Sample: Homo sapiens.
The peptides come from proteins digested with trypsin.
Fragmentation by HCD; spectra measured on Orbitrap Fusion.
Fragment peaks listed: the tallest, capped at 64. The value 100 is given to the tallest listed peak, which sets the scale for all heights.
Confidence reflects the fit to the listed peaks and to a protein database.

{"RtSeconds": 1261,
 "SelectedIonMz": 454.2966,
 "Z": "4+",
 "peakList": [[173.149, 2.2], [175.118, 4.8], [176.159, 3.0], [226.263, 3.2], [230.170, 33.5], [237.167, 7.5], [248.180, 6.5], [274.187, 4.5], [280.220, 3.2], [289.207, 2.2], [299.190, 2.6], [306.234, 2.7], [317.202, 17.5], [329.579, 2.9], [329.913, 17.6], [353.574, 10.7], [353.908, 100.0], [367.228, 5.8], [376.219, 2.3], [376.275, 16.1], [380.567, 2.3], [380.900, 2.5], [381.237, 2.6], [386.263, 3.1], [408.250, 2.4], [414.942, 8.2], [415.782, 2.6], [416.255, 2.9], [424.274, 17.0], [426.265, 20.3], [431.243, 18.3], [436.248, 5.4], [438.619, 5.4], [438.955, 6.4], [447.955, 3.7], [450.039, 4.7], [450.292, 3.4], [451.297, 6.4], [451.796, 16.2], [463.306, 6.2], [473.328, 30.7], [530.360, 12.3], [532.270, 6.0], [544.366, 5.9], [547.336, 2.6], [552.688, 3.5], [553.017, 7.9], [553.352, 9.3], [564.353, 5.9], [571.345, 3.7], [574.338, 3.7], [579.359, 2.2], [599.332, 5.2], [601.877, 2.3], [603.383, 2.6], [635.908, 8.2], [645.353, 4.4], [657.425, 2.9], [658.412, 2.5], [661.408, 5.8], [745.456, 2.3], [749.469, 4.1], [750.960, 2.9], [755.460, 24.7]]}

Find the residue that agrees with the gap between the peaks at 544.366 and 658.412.
The spacing comes out at 114.046. That corresponds to asparagine (N), residue mass 114.043.

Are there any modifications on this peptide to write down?
Yes, a TMT 6/10/11-plex tag on the N-terminus, a TMT 6/10/11-plex tag on K1, a TMT 6/10/11-plex tag on K2 and a TMT 6/10/11-plex tag on K8.

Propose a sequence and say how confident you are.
{"[TMT6plex]-K[TMT6plex]K[TMT6plex]DPNAPK[TMT6plex]": "99%"}

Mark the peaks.
230.170 = tag ion, 237.167 = y2++, 353.908 = b3+++, 376.275 = y1+, 386.263 = b4+++, 424.274 = b5+++, 447.955 = b6+++, 450.039 = prec-NH3++++, 450.292 = prec-NH3++++ isotope, 473.328 = y2+, 530.360 = b3++, 544.366 = y3+, 635.908 = b5++, 658.412 = y4+, 755.460 = y5+

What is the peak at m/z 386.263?
The ion observed at m/z 386.263 is b4+++. It represents the first 4 residues (KKDP), charge 3+.

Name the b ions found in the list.
b3, b4, b5 and b6.

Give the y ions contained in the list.
y1, y2, y3, y4 and y5.